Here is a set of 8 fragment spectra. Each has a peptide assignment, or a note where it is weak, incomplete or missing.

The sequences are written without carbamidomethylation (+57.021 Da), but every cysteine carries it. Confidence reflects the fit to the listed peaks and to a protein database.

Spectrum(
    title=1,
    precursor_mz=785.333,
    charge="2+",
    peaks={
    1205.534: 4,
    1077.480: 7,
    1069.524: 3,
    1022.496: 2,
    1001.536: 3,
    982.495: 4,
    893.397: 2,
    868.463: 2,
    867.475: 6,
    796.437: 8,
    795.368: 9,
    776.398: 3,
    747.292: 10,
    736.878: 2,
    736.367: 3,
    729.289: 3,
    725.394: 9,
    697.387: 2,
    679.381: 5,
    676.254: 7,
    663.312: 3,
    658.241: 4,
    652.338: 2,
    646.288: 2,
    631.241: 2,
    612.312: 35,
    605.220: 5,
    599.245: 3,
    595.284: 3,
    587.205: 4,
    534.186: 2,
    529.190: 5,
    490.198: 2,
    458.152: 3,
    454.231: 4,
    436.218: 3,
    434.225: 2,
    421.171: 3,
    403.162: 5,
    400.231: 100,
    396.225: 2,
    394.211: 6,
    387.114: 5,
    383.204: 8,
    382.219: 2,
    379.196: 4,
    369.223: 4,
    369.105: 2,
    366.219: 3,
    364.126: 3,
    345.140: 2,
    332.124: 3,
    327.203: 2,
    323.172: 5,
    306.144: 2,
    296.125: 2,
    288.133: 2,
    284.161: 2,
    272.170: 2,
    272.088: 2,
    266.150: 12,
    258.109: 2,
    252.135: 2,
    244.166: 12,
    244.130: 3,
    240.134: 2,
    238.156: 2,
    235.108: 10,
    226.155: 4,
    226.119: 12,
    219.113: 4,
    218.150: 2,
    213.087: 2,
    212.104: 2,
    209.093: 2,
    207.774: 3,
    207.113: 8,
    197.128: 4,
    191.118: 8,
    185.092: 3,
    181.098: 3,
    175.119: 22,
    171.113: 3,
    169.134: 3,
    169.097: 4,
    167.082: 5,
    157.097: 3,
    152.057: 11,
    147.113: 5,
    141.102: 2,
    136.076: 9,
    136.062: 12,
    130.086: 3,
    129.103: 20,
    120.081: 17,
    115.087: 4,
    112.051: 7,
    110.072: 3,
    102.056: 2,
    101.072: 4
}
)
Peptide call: AFSDS(ph)DAAIPDPQR (leaning) or AFS(ph)DSDAAIPDPQR (doubtful)
Same sequence; the site is what is uncertain.
What each peak is for the leading candidate: 101.072 Q immonium, 120.081 F immonium, 175.119 y1, 185.092 internal-PD-CO, 191.118 a2, 207.113 internal-FS-CO, 213.087 internal-PD, 219.113 b2, 226.119 internal-PQ, 235.108 internal-FS, 258.109 internal-DAA, 288.133 b3-H2O, 306.144 b3, 382.219 y3-H2O, 383.204 y3-NH3, 400.231 y3, 403.162 b4-H2O, 421.171 b4, 490.198 b5-H3PO4, 595.284 y5-NH3, 605.220 b6-H3PO4, 612.312 y5, 676.254 b7-H3PO4, 725.394 y6, 747.292 b8-H3PO4, 796.437 y7, 867.475 y8, 982.495 y9

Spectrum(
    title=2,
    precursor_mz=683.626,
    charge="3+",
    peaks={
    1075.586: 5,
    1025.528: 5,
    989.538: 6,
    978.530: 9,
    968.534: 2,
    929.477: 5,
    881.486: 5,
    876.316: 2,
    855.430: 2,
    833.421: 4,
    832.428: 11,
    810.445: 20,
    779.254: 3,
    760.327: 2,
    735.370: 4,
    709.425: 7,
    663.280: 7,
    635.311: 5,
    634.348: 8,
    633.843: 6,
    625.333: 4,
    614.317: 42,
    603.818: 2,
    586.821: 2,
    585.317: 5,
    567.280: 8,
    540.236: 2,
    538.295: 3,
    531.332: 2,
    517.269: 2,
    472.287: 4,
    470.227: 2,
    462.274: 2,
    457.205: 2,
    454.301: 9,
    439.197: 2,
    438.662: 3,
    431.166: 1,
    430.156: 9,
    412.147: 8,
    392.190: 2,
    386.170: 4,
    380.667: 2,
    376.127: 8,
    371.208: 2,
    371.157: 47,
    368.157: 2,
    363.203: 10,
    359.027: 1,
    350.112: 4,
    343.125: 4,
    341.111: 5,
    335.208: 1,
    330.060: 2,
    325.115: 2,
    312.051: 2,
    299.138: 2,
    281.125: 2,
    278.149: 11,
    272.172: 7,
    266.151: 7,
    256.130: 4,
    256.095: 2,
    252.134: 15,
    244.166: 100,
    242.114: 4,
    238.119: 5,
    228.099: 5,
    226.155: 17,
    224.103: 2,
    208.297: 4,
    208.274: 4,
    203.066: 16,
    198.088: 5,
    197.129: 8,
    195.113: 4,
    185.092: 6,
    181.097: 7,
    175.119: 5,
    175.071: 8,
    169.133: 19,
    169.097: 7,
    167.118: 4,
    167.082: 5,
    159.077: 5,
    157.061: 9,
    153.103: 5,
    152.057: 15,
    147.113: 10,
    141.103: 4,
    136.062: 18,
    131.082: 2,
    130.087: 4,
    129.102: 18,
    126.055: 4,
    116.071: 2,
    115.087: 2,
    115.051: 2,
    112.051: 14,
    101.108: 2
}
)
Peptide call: SDSS(ph)APAT(ph)PPPAPVPSADPK (leaning) or SDS(ph)SAPAT(ph)PPPAPVPSADPK (doubtful)
Same sequence; the site is what is uncertain.
What each peak is for the leading candidate: 101.108 K immonium, 129.102 y1-H2O, 130.087 y1-NH3, 147.113 y1, 175.071 a2, 203.066 b2, 226.155 y2-H2O, 238.119 internal-PSA-H2O, 244.166 y2, 256.130 internal-PSA, 266.151 internal-PPA, 350.112 internal-PAT(ph), 363.203 internal-PPPA, 371.157 internal-PSAD, 376.127 internal-T(ph)PP, 430.156 b5-H3PO4, 462.274 internal-PPAPV, 517.269 y5, 538.295 y11++, 567.280 internal-PVPSAD, 586.821 y12++, 614.317 y6, 779.254 b8-H3PO4, 810.445 y8, 876.316 b9-H3PO4, 881.486 y9, 978.530 y10, 1075.586 y11

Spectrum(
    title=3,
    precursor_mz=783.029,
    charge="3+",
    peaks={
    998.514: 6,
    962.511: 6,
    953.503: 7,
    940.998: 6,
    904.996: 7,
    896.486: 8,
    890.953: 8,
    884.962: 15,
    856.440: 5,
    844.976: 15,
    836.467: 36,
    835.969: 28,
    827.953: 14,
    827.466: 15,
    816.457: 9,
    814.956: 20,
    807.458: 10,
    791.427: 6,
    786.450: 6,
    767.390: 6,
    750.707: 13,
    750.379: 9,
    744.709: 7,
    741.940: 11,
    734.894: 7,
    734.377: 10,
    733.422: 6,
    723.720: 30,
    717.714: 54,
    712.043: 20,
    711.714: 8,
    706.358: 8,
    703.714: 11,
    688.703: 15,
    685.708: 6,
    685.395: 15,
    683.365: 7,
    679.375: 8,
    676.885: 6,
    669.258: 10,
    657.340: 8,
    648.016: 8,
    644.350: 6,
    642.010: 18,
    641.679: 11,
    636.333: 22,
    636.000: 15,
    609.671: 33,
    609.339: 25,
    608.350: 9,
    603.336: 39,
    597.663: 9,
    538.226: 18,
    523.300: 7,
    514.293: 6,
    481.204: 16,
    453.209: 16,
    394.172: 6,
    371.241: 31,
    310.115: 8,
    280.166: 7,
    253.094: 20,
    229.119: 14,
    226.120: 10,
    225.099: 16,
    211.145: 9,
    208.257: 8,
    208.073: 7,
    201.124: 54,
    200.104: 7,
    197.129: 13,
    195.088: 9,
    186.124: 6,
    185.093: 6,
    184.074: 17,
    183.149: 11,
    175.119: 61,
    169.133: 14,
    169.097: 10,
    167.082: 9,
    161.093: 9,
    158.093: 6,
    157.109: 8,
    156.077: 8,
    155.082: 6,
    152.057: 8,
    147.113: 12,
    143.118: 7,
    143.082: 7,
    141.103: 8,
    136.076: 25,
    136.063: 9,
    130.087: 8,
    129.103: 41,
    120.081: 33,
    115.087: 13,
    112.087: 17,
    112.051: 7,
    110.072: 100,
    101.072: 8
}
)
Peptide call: DIDHGMIS(ph)VRPPSRPAS(ph)PVR (tentative) or DIDHGMIS(ph)VRPPS(ph)RPASPVR (doubtful) or DIDHGMISVRPPS(ph)RPAS(ph)PVR (doubtful)
Same sequence; the site is what is uncertain.
What each peak is for the leading candidate: 110.072 H immonium, 112.087 R-NH3 immonium, 157.109 y1-H2O, 158.093 y1-NH3, 175.119 y1, 186.124 y3++, 201.124 a2, 229.119 b2, 310.115 internal-DHG, 371.241 y3, 453.209 a4, 481.204 b4, 523.300 y10-H3PO4++, 538.226 b5, 608.350 y6-H3PO4, 734.377 y13-H3PO4++, 750.379 p-H3PO4+++, 750.707 p-H3PO4+++ isotope, 856.440 b16-H3PO4++, 884.962 y16-H3PO4++

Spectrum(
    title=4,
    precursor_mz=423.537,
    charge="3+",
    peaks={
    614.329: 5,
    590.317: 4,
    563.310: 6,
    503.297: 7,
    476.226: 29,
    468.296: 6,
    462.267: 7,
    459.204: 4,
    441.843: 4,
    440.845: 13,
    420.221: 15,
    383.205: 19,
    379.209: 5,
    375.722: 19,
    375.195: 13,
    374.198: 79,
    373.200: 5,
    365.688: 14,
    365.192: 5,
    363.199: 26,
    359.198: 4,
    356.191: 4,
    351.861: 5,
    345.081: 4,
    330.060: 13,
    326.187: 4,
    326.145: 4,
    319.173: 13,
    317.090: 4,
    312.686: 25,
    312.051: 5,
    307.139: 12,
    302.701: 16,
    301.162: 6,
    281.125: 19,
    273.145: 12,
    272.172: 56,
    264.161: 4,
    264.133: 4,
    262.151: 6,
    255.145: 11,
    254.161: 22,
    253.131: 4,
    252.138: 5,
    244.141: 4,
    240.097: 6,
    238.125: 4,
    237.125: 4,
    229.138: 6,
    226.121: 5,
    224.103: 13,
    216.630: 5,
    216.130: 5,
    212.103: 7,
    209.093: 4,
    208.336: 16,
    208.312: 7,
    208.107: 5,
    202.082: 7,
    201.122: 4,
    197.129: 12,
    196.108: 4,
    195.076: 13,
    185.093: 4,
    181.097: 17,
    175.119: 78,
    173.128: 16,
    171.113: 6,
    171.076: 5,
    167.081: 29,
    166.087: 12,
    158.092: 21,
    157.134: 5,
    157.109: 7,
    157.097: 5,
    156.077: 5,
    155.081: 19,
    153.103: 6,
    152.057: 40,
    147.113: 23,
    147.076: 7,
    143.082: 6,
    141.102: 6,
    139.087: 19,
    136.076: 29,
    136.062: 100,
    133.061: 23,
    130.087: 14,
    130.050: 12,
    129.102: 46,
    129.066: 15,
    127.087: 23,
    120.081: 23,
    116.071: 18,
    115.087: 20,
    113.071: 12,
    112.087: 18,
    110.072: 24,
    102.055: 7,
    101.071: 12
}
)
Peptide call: RPTS(ph)PSTVTSR (leaning) or RPTSPS(ph)TVTSR (doubtful) or RPT(ph)SPSTVTSR (doubtful)
Same sequence; the site is what is uncertain.
What each peak is for the leading candidate: 112.087 R-NH3 immonium, 157.109 y1-H2O, 158.092 y1-NH3, 175.119 y1, 244.141 y2-H2O, 254.161 b2, 262.151 y2, 363.199 y3, 365.688 y7-NH3++, 462.267 y4, 563.310 y5

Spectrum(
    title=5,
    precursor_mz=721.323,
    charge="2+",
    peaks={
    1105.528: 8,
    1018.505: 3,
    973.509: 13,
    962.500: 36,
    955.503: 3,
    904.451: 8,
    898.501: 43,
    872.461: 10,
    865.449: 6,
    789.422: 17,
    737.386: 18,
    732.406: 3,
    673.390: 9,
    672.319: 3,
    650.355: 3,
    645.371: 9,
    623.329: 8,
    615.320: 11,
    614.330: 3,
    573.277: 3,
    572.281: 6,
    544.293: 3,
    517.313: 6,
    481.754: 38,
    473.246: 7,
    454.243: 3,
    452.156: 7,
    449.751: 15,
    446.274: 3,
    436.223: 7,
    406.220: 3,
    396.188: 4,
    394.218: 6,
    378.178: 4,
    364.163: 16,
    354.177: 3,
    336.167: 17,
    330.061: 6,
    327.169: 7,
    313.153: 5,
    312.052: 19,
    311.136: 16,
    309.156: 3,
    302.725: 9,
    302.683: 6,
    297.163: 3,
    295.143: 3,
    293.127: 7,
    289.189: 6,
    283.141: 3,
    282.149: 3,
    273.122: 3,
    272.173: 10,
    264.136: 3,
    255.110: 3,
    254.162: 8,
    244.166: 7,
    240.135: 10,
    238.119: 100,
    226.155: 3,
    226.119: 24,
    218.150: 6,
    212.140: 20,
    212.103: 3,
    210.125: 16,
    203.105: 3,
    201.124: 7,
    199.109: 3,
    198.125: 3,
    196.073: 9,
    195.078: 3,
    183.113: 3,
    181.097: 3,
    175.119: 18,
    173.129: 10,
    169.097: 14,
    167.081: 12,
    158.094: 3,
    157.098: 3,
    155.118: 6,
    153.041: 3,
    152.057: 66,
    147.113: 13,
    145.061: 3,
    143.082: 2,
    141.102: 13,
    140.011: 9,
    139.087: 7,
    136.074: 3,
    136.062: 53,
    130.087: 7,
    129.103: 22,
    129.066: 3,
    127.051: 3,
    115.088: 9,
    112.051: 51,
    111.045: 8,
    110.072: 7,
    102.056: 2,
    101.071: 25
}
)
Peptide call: GSS(ph)PAPQSTLM(ox)AAK (fairly confident)
What each peak is: 101.071 Q immonium, 127.051 b2-H2O, 129.103 y1-H2O, 130.087 y1-NH3, 145.061 b2, 147.113 y1, 201.124 y2-NH3, 218.150 y2, 289.189 y3, 311.136 b4-H3PO4, 436.223 y4, 449.751 y9-CH4SO++, 481.754 y9++, 650.355 y6, 673.390 y7-CH4SO, 737.386 y7, 865.449 y8, 898.501 y9-CH4SO, 962.500 y9

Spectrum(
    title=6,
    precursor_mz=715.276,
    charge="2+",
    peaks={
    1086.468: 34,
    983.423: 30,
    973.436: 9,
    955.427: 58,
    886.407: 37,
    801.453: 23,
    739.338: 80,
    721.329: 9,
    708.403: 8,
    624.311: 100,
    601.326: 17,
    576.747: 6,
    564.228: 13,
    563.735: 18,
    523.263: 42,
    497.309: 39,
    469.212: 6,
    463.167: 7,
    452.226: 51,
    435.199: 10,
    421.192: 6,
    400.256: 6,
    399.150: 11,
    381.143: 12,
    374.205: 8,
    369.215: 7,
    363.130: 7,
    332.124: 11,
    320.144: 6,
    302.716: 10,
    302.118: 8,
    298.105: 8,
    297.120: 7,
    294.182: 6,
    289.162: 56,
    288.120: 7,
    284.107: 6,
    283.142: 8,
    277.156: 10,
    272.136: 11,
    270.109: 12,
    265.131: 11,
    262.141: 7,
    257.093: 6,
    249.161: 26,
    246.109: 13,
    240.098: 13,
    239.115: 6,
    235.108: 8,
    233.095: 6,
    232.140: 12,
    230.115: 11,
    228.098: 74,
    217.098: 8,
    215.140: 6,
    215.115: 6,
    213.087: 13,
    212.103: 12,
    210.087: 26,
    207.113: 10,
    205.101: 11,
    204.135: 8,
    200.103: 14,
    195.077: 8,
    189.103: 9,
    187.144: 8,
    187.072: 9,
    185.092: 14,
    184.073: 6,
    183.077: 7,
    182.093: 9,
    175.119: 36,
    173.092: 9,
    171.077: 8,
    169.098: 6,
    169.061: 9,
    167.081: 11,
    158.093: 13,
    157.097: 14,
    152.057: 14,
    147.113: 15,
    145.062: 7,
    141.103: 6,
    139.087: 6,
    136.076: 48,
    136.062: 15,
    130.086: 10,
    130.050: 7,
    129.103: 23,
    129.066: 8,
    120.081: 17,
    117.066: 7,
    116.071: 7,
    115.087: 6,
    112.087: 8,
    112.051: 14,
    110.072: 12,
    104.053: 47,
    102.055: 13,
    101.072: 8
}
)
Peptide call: GSTMS(ph)FDTAYGGR (confident)
What each peak is: 104.053 M immonium, 112.087 R-NH3 immonium, 117.066 a2, 120.081 F immonium, 136.076 Y immonium, 145.062 b2, 158.093 y1-NH3, 173.092 internal-TA, 175.119 y1, 205.101 internal-TM-CO, 207.113 internal-AY-CO, 215.115 y2-NH3, 228.098 b3-H2O, 232.140 y2, 233.095 internal-TM, 235.108 internal-AY, 246.109 b3, 270.109 internal-DTA-H2O, 272.136 y3-NH3, 288.120 internal-DTA, 289.162 y3, 435.199 y4-NH3, 452.226 y4, 523.263 y5, 624.311 y6, 721.329 y7-H2O, 739.338 y7, 886.407 y8, 955.427 y9-H3PO4, 1086.468 y10-H3PO4

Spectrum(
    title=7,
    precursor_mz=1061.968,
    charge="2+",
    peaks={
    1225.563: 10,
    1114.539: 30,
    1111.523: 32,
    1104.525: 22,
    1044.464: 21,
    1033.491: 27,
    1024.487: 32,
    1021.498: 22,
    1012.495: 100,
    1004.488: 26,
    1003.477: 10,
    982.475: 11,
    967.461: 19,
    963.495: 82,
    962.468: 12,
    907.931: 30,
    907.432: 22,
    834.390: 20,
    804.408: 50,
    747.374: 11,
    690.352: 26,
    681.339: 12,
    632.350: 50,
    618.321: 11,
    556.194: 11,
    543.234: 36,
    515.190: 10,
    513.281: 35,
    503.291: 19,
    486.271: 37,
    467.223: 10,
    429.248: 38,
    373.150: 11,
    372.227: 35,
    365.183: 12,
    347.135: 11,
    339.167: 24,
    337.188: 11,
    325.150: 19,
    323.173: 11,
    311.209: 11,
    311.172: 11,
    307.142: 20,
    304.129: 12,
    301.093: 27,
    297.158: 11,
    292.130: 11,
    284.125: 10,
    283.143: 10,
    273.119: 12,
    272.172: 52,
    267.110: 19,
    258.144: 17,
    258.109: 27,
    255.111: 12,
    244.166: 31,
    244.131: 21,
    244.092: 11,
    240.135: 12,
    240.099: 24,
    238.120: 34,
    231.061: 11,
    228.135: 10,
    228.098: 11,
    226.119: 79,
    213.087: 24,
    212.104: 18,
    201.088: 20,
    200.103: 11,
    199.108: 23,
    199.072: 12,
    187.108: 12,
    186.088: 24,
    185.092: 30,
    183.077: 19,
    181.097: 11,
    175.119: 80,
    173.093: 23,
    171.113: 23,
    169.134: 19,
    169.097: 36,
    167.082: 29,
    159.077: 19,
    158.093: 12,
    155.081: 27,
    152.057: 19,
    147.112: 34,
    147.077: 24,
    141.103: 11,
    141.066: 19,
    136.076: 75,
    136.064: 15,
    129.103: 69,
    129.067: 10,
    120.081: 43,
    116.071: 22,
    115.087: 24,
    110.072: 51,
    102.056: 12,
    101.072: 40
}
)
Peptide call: GGASYGGGYQNSGYGGGFGGPQK (confident)
What each peak is: 101.072 Q immonium, 120.081 F immonium, 129.103 y1-H2O, 136.076 Y immonium, 147.112 y1, 158.093 a3, 186.088 b3, 212.104 internal-GGP, 255.111 b4-H2O, 258.144 y2-NH3, 273.119 b4, 283.143 internal-GPQ, 372.227 y3, 429.248 y4, 486.271 y5, 690.352 y7, 747.374 y8, 804.408 y9, 967.461 y10, 1024.487 y11, 1111.523 y12, 1225.563 y13

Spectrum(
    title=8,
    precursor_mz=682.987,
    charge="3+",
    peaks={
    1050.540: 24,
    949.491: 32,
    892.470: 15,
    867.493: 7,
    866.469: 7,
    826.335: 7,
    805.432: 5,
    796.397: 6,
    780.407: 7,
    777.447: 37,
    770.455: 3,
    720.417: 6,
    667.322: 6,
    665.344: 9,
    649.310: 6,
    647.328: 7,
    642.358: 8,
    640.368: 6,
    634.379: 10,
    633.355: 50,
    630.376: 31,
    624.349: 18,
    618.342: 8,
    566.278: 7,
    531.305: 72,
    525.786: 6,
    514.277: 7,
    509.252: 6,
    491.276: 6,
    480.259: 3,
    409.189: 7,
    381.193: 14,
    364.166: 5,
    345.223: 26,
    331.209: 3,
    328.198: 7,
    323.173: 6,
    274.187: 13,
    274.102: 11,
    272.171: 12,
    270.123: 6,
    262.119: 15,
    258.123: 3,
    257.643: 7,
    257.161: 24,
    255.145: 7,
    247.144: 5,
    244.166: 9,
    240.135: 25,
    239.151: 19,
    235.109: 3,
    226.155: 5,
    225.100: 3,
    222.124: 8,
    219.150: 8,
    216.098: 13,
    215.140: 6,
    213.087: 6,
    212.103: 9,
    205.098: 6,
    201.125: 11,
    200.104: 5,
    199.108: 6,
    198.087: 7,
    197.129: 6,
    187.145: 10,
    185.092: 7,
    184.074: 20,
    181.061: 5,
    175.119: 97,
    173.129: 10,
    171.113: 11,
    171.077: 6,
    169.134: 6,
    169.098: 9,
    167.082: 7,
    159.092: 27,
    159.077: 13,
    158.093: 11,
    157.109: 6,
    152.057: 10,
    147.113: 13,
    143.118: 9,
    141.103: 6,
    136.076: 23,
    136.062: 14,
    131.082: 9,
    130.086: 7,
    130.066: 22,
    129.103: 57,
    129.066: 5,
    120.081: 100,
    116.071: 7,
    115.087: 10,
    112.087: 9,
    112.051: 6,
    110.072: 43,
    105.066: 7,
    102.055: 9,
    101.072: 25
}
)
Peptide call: QKT(ph)WGTSQTGDFVWAVR (tentative) or QKTWGT(ph)SQTGDFVWAVR (doubtful) or QKTWGTS(ph)QTGDFVWAVR (doubtful)
Same sequence; the site is what is uncertain.
What each peak is for the leading candidate: 101.072 a1, 112.087 R-NH3 immonium, 120.081 b2-H2O++, 131.082 internal-GT-CO, 143.118 internal-AV-CO, 157.109 y1-H2O, 158.093 y1-NH3, 159.077 internal-GT, 159.092 W immonium, 171.113 internal-AV, 175.119 y1, 198.087 internal-SQ-H2O, 216.098 internal-SQ, 219.150 internal-FV-CO, 239.151 b2-H2O, 240.135 b2-NH3, 247.144 internal-FV, 257.161 b2, 257.643 y4-NH3++, 258.123 internal-WA, 274.102 internal-TGD, 274.187 y2, 328.198 y3-NH3, 345.223 y3, 514.277 y4-NH3, 531.305 y4, 630.376 y5, 777.447 y6, 796.397 y14-H2O++, 892.470 y7, 949.491 y8, 1050.540 y9

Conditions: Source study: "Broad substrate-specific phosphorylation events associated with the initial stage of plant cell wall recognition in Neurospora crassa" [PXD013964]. The origin of the sample is Neurospora crassa. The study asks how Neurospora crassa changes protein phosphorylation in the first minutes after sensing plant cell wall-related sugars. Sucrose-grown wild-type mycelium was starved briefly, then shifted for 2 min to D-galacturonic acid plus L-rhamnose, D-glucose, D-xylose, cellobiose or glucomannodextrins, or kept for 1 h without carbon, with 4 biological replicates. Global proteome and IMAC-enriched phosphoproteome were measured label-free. The digestion used trypsin. Instrument of acquisition: Q Exactive.